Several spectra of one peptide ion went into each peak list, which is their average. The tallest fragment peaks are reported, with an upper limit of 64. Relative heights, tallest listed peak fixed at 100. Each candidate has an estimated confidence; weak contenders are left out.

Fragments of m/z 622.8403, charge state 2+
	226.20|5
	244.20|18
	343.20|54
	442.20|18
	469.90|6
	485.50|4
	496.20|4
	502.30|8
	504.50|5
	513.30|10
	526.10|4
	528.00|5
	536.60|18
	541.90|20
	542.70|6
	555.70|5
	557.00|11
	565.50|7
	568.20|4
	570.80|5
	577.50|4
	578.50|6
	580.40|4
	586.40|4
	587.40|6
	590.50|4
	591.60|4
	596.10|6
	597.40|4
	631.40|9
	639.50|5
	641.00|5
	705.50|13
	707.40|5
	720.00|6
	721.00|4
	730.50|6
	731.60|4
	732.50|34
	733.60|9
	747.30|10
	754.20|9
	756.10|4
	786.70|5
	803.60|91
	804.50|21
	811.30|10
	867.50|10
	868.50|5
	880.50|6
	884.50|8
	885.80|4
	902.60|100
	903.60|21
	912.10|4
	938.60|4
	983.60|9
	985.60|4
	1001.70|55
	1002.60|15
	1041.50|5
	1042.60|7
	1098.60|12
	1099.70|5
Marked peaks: 226.20 = b2-H2O, 244.20 = b2, 343.20 = b3, 442.20 = b4, 496.20 = b5-NH3, 502.30 = y4, 513.30 = b5, 557.00 = y10-H2O²⁺, 586.40 = a6, 597.40 = b6-NH3, 631.40 = y5, 732.50 = y6, 733.60 = y6+i, 803.60 = y7, 804.50 = y7+i, 884.50 = y8-H2O, 902.60 = y8, 903.60 = y8+i, 983.60 = y9-H2O, 985.60 = b9, 1001.70 = y9, 1002.60 = y9+i, 1098.60 = b10, 1099.70 = b10+i
Peptide: NEVVATEELLK
Match probability: 99%
Molecular formula: C54H93N13O20
Calculated monoisotopic mass: 1243.6660 Da
Share of listed intensity explained: 68%
Backbone bonds with an ion: 8 of 10
Protein match: Transcription elongation factor S-II (tfs1, P49373)
Residues: 34-44
Organism: Schizosaccharomyces pombe

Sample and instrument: Organism of origin: Schizosaccharomyces pombe. Dissociation method: CID. Fragment tolerance: 0.5 m/z.